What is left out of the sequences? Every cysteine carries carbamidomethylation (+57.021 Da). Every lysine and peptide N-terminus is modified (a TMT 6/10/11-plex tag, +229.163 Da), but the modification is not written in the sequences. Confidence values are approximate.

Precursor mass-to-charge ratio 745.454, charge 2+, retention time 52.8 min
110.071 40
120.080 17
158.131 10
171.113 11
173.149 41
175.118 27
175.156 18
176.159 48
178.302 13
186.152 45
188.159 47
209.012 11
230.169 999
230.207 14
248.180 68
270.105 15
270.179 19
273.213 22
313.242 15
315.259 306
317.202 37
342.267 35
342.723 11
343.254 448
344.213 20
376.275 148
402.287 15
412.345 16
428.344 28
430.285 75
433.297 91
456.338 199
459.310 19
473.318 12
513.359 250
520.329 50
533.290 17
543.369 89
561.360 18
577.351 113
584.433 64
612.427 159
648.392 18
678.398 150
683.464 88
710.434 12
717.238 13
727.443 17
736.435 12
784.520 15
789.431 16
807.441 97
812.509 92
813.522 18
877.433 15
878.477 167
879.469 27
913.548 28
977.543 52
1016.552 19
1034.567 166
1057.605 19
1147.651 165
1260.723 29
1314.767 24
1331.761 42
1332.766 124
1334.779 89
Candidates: {"IIGVAETGSGK": "99%"}
PTMs: only the fixed ones | Monoisotopic mass: 1488.8917 Da | Explained intensity: 76% | Cleavages seen: 10 of 10 | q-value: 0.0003 | Observed mass: 1488.893 Da | Specificity: one end was not made by the enzyme
Fragment annotation: 376.275 y1+ +K | 433.297 y2+ +G | 520.329 y3+ +S | 577.351 y4+ +G | 678.398 y5+ +T | 807.441 y6+ +E | 878.477 y7+ +A | 977.543 y8+ +V | 1034.567 y9+ +G | 1147.651 y10+ +I | 343.254 b1+ +I | 456.338 b2+ +I | 513.359 b3+ +G | 612.427 b4+ +V | 683.464 b5+ +A | 812.509 b6+ +E | 913.548 b7+ +T | 1057.605 b9+ +GS | 789.431 y6-H2O+ | 1016.552 y9-H2O+ | 315.259 a1+ | 428.344 a2+ | 584.433 a4+ | 171.113 int IG | 270.179 int IGV | 230.169 intact tag

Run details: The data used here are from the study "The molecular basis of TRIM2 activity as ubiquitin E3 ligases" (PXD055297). Species in the dataset: Homo sapiens and Mus musculus. The sample: method: TMT isobaric labelling, high pH reversed-phase fractionation, nanoLC-MS/MS DDA; fraction: fraction 3. Enzyme: trypsin. Precursors were fragmented using HCD.